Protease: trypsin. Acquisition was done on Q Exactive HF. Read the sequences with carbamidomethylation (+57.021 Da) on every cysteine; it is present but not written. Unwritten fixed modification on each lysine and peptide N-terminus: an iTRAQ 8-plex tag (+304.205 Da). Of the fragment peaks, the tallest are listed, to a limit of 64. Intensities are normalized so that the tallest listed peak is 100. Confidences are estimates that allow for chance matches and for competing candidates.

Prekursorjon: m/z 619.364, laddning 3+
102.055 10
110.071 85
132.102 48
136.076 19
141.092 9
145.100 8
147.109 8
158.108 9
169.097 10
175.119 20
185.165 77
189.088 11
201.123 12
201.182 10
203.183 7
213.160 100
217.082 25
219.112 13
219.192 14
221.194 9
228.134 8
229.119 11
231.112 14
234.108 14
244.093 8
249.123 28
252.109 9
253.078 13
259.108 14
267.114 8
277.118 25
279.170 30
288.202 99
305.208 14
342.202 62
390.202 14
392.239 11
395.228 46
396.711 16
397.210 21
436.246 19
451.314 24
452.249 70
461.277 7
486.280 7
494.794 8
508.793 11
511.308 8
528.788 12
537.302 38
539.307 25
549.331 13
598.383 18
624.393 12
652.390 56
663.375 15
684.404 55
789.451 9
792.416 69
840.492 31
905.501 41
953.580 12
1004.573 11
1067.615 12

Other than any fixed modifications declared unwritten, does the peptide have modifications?
No modifications to list.

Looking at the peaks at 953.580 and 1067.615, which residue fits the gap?
Subtraction gives 114.035, which matches the residue mass of asparagine (N) (114.043).

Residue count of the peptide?
14 residues long.

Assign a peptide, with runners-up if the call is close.
SFLHNLGVPALDIR (high, 99%)

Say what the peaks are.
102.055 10 [unknown]
110.071 85 [imm H]
132.102 48 [unknown]
136.076 19 [unknown]
141.092 9 [unknown]
145.100 8 [unknown]
147.109 8 [unknown]
158.108 9 [unknown]
169.097 10 [unknown]
175.119 20 [y1]
185.165 77 [unknown]
189.088 11 [unknown]
201.123 12 [unknown]
201.182 10 [unknown]
203.183 7 [unknown]
213.160 100 [unknown]
217.082 25 [unknown]
219.112 13 [unknown]
219.192 14 [unknown]
221.194 9 [unknown]
228.134 8 [unknown]
229.119 11 [unknown]
231.112 14 [unknown]
234.108 14 [unknown]
244.093 8 [unknown]
249.123 28 [unknown]
252.109 9 [unknown]
253.078 13 [unknown]
259.108 14 [unknown]
267.114 8 [unknown]
277.118 25 [unknown]
279.170 30 [unknown]
288.202 99 [y2]
305.208 14 [unknown]
342.202 62 [internal LDI]
390.202 14 [unknown]
392.239 11 [b1]
395.228 46 [b4^2]
396.711 16 [unknown]
397.210 21 [unknown]
436.246 19 [unknown]
451.314 24 [unknown]
452.249 70 [b5^2]
461.277 7 [unknown]
486.280 7 [unknown]
494.794 8 [unknown]
508.793 11 [b6^2]
511.308 8 [a2]
528.788 12 [b7-NH3^2]
537.302 38 [b7^2]
539.307 25 [b2]
549.331 13 [unknown]
598.383 18 [unknown]
624.393 12 [a3]
652.390 56 [b3]
663.375 15 [unknown]
684.404 55 [y6]
789.451 9 [b4]
792.416 69 [unknown]
840.492 31 [y8]
905.501 41 [unknown]
953.580 12 [y9]
1004.573 11 [unknown]
1067.615 12 [y10]

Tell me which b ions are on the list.
b1, b2, b3, b4, b5, b6 and b7.

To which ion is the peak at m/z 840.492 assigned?
The peak at m/z 840.492 is assigned to y8, which represents the last 8 residues (GVPALDIR), charge 1+.